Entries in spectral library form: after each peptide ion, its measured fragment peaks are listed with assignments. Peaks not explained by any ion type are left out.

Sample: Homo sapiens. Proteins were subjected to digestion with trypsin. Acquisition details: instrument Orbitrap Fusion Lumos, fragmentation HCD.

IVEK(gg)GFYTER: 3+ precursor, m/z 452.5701
  772.363 100 = y(6)
  185.165 98 = a(2)
  568.273 82 = y(4)
  136.075 78 = immonium Y
  405.211 77 = y(3)
  175.119 58 = y(1)
  120.080 39 = immonium F
  213.160 34 = b(2)
  715.341 25 = y(5)
  201.122 16 = int VE-28
  304.162 15 = y(2)
  229.117 12 = int VE
Certainty: 0.99